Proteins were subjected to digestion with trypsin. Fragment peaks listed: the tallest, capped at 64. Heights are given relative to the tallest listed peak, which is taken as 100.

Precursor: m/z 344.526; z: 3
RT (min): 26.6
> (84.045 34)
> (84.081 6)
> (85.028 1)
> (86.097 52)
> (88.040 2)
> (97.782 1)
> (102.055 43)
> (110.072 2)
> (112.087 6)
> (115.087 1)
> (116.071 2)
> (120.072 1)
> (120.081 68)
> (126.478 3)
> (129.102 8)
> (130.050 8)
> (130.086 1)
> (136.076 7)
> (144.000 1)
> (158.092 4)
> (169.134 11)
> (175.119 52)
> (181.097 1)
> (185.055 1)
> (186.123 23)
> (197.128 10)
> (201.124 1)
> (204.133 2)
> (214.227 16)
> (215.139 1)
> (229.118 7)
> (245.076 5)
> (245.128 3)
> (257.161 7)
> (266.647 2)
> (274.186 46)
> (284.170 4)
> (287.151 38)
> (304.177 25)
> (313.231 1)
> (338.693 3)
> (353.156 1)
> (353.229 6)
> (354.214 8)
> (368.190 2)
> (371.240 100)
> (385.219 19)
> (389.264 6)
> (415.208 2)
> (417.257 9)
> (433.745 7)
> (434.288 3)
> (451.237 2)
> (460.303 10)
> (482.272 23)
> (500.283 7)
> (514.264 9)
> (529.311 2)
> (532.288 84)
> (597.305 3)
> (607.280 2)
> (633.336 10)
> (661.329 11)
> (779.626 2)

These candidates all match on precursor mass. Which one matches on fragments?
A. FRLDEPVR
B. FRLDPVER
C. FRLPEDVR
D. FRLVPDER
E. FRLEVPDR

FRLDEPVR, option A.

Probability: 99%
Peak labels:
mz,ion
371.240,y3
532.288,b4
120.081,imm(F)
86.097,imm(L/I)
175.119,y1
274.186,y2
102.055,imm(E)
287.151,b2-17
84.045,imm(E-18)
304.177,b2
186.123,y3^2
482.272,y4-18
385.219,int(RLD)
169.134,int(PV-28)
661.329,b5
633.336,a5
197.128,int(PV)
514.264,int(RLDE)
417.257,b3
354.214,y3-17
500.283,y4
257.161,y2-17
433.745,y7-18^2
229.118,int(LD)
389.264,a3
353.229,y3-18
112.087,imm(R-17)
245.076,int(DE)
158.092,y1-17
88.040,imm(D)
266.647,b4^2
201.124,int(LD-28)